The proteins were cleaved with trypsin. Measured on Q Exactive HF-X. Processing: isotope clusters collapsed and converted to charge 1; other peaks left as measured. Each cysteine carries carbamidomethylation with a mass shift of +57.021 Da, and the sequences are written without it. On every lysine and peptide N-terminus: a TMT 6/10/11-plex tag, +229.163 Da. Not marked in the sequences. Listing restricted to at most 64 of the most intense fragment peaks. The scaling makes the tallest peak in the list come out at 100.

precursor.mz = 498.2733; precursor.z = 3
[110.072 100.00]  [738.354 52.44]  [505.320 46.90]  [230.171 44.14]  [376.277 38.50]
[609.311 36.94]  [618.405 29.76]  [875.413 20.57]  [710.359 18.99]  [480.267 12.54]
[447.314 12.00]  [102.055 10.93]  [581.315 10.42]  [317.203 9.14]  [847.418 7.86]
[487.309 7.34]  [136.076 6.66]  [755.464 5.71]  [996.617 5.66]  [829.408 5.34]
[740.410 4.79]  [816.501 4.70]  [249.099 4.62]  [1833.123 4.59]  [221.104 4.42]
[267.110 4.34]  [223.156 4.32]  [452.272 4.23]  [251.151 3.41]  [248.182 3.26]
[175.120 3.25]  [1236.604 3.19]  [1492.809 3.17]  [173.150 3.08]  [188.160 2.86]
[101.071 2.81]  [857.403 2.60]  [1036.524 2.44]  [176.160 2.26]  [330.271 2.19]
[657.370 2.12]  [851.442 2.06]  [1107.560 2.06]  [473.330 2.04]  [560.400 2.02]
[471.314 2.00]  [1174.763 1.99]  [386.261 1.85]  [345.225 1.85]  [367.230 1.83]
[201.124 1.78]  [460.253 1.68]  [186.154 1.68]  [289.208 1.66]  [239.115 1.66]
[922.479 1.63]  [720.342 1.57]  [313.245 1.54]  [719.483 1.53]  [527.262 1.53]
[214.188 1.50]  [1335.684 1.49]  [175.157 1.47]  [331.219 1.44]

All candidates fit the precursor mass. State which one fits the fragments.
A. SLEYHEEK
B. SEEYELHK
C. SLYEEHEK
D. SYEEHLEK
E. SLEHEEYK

Best fit: D
Looking at matched b and y ions, we get 3 for A, 4 for B, 4 for C, 9 for D and 2 for E.

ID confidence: confident, 99%
Assigned peaks: imm. E (102.055); imm. H (110.072); imm. Y (136.076); internal HL-CO (223.156); tag ion (230.171); internal EH-CO (239.115); internal EH-H2O (249.099); internal HL (251.151); internal EH (267.110); a1 (289.208); b1 (317.203); y1 (376.277); a2 (452.272); b2 (480.267); y2-H2O (487.309); y2 (505.320); a3 (581.315); b3 (609.311); y3 (618.405); a4 (710.359); b4-H2O (720.342); b4 (738.354); y4 (755.464); a5 (847.418); b5-H2O (857.403); b5 (875.413); precursor (1492.809)